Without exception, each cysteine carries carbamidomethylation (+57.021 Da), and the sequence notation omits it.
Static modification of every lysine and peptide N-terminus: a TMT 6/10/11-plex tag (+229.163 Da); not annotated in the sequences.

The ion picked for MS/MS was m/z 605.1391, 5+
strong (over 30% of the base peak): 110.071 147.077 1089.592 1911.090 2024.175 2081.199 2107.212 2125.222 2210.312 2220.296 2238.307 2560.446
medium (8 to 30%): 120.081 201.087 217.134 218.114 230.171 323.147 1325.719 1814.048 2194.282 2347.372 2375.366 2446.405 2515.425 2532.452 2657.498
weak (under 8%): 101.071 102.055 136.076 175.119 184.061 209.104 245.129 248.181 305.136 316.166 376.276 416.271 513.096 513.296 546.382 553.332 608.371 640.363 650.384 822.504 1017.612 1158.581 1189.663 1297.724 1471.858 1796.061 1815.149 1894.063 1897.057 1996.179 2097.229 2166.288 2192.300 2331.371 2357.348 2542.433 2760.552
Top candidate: TYRPLNDVHIKDITIHANPFAQ, 0.99
Calculated monoisotopic mass: 3020.6602 Da
Matched intensity: 84%
Bond coverage: 14 of 21
Residues the ladder does not order: T1-R3, P4-D7, V8-H9, I10-K11
Matched peaks: b_14-H2O = 2107.21, imm. H = 110.07, b_14 = 2125.22, b_15 = 2238.31, b_12 = 1911.09, b_7 = 1089.59, y_1 = 147.08, b_18 = 2560.45, b_15-H2O = 2220.30, b_13 = 2024.18, a_15 = 2210.31, a_16 = 2347.37, b_16 = 2375.37, cleaved tag = 230.17, internal-PF-CO = 217.13, b_17 = 2446.41, b_9 = 1325.72, y_2 = 218.11, b_19 = 2657.50, imm. F = 120.08, a_18 = 2532.45, internal-HAN = 323.15, y_2-NH3 = 201.09, b_11 = 1796.06, imm. Q = 101.07, a_13 = 1996.18, internal-HA = 209.10, b_18-H2O = 2542.43, internal-PF = 245.13, a_14 = 2097.23, imm. Y = 136.08, a_9 = 1297.72, b_12-NH3 = 1894.06, b_3 = 650.38, internal-PFA = 316.17, b_16-H2O = 2357.35

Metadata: The sample was taken from Homo sapiens. The sample: strain: iPSC line with NKX2-1 GFP and SFTPC tdTomato reporters; material: iPSC-derived alveolar epithelial type 2 cells; genotype: doxycycline-inducible KRAS G12D in AAVS1; extract: whole proteome; tmt mix: doxycycline vs vehicle. Enzymatic digestion was performed using trypsin. Run on Q Exactive HF-X. Note that fragments of known charge are reported as if singly charged.